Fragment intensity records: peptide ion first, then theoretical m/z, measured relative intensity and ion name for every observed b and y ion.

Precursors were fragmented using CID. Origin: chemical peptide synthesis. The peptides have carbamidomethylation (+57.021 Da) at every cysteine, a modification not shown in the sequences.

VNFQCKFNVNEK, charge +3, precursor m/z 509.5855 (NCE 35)
147.113  0.001 y1
195.603  0.001 y3^2
214.119  0.082 b2
245.137  0.002 y4^2
276.155  0.007 y2
302.158  0.003 y5^2
361.187  0.027 b3
375.693  0.018 y6^2
389.189  0.005 b6^2
390.198  0.030 y3
439.740  0.040 y7^2
462.723  0.009 b7^2
489.246  0.063 b4
489.267  0.063 y4
519.745  0.075 b8^2
519.755  0.075 y8^2
569.279  0.005 b9^2
583.785  0.109 y9^2
603.310  0.046 y5
626.301  0.003 b10^2
649.276  0.031 b5
657.319  1.000 y10^2
690.822  0.002 b11^2
714.340  0.365 y11^2
750.378  0.025 y6
777.371  0.006 b6
924.440  0.003 b7
1038.483  0.004 b8
1038.504  0.004 y8
1137.551  0.001 b9

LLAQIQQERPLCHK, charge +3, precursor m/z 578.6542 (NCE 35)
227.175  0.069 b2
279.147  0.001 y4^2
284.172  0.001 y2
298.213  0.030 b3
405.724  0.010 y6^2
426.271  0.014 b4
444.202  0.003 y3
470.245  0.008 y7^2
534.274  0.027 y8^2
539.355  0.019 b5
540.812  0.038 b9^2
557.286  0.007 y4
589.338  0.029 b10^2
598.304  0.091 y9^2
645.880  0.015 b11^2
654.846  0.146 y10^2
667.414  0.005 b6
718.875  0.153 y11^2
725.895  0.003 b12^2
754.394  1.000 y12^2
794.425  0.011 b13^2
795.472  0.005 b7
810.936  0.072 y13^2
924.515  0.004 b8
939.483  0.001 y7
1067.542  0.001 y8
1080.616  0.001 b9
1290.753  0.001 b11

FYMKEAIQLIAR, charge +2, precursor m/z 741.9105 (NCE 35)
246.156  0.041 y2
311.139  0.161 b2
357.237  0.006 y6^2
359.240  0.059 y3
442.180  0.065 b3
442.223  0.065 b7^2
457.277  0.005 y8^2
472.324  0.108 y4
506.252  0.005 b8^2
521.324  0.220 y9^2
570.274  0.045 b4
586.845  0.400 y10^2
600.383  0.255 y5
619.336  0.004 b10^2
668.376  0.139 y11^2
699.317  0.181 b5
713.467  0.285 y6
770.354  0.075 b6
784.504  0.569 y7
883.438  0.116 b7
913.547  1.000 y8
1011.497  0.040 b8
1041.641  0.315 y9
1124.581  0.044 b9
1172.682  0.178 y10
1237.665  0.060 b10
1308.702  0.035 b11
1335.745  0.004 y11

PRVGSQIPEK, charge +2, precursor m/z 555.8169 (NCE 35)
249.145  0.001 b5^2
254.161  0.032 b2
276.155  0.029 y2
313.174  0.004 b6^2
351.195  0.002 y6^2
353.230  0.008 b3
369.716  0.011 b7^2
373.208  0.575 y3
379.706  0.001 y7^2
410.251  0.012 b4
418.243  0.026 b8^2
429.240  0.002 y8^2
482.764  0.030 b9^2
486.292  0.040 y4
497.283  0.014 b5
507.291  0.064 y9^2
614.351  0.004 y5
625.342  0.120 b6
701.383  0.009 y6
738.426  1.000 b7
758.404  0.015 y7
835.478  0.009 b8
857.473  0.054 y8
964.521  0.173 b9
1013.574  0.002 y9